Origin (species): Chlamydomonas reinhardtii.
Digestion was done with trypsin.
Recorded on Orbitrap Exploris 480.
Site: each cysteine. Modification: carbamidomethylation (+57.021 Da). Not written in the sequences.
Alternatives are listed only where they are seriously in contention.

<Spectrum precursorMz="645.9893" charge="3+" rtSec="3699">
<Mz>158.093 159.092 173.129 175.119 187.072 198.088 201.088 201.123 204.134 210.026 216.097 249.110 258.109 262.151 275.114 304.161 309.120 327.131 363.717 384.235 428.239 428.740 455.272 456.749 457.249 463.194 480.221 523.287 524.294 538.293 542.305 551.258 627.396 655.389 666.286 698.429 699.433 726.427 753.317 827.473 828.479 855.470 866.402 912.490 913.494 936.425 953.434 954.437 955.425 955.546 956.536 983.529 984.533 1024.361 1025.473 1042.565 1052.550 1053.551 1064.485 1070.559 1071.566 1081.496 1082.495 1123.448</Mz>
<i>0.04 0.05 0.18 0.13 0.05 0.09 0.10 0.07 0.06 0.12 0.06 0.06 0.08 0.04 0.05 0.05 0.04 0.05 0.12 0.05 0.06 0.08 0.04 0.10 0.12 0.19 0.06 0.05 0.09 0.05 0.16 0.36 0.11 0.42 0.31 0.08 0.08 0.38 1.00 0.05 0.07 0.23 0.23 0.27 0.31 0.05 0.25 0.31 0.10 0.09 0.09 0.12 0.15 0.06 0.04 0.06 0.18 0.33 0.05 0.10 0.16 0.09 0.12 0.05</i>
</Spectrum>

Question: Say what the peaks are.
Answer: 175.119 is y1+ +R, 262.151 is y2+ +S, 480.221 is y3+ +W[Dioxidation], 551.258 is y4+ +A, 666.286 is y5+ +D, 753.317 is y6+ +S, 866.402 is y7+ +L, 953.434 is y8+ +S, 1081.496 is y10+ +GA, 384.235 is b3+ +RVQ, 455.272 is b4+ +A, 542.305 is b5+ +S, 655.389 is b6+ +L, 726.427 is b7+ +A, 363.717 is b7++, 855.470 is b8+ +E, 428.239 is b8++, 912.490 is b9+ +G, 456.749 is b9++, 983.529 is b10+ +A, 1070.559 is b11+ +S, 158.093 is y1-NH3+, 463.194 is y3-NH3+, 524.294 is b5-H2O+, 1052.550 is b11-H2O+, 627.396 is a6+, 698.429 is a7+, 827.473 is a8+, 1042.565 is a11+, 173.129 is int(SL-CO), 187.072 is int(EG), 198.088 is int(GAS-H2O), 201.088 is int(AE), 201.123 is int(SL), 216.097 is int(GAS), 258.109 is int(AEG), 159.092 is W immonium

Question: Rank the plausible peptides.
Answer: RVQASLAEGASLSDAW[Dioxidation]SR - 90%